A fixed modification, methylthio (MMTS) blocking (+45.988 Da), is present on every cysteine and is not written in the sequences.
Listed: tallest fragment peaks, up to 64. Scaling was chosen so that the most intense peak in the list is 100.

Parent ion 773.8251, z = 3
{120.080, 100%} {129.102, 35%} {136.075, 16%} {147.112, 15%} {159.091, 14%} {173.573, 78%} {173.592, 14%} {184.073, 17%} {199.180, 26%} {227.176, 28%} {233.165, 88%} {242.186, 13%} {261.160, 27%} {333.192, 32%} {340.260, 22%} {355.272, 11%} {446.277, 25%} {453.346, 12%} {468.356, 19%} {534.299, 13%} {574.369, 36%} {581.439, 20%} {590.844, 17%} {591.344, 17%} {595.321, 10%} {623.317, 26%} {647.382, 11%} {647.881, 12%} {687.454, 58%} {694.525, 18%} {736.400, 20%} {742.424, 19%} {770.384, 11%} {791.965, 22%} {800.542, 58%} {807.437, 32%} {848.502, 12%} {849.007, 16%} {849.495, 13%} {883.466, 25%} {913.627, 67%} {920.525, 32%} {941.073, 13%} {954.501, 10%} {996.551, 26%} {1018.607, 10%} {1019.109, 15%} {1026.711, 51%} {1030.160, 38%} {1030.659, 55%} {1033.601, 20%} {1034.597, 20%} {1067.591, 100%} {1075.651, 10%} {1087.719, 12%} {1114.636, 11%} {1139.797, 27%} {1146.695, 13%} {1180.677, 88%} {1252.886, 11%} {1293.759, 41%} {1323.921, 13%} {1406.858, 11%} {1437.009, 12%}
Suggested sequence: FLGDLSHLLAIILLLLKIWK
Probability: 99%
Calculated mass: 2318.4494 Da; Precursor mass error: +1.8 ppm; Intensity explained: 72%; Cleavages seen: 14 of 19
Peak assignments: Imm-F (120.080), y1-H2O (129.102), y1 (147.112), Imm-W (159.091), internal-LL-CO (199.180), internal-LL (227.176), a2 (233.165), internal-LK (242.186), b2 (261.160), y2 (333.192), internal-IIL (340.260), internal-LLK (355.272), y3 (446.277), internal-IILL (453.346), internal-LLLK (468.356), b10++ (534.299), y4 (574.369), b11++ (590.844), b11++ iso1 (591.344), b12++ (647.382), b12++ iso1 (647.881), y5 (687.454), b7 (770.384), y6 (800.542), b8 (883.466), y7 (913.627), b9 (996.551), y8 (1026.711), y18++ (1030.160), y18++ iso1 (1030.659), b10 (1067.591), y9 (1139.797), b11 (1180.677), y10 (1252.886), b12 (1293.759), y11 (1323.921), b13 (1406.858), y12 (1437.009)

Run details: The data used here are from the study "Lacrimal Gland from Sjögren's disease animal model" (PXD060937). The analysed material came from Mus musculus. Digestion was done with trypsin. Spectra were recorded on Orbitrap Fusion ETD using HCD fragmentation.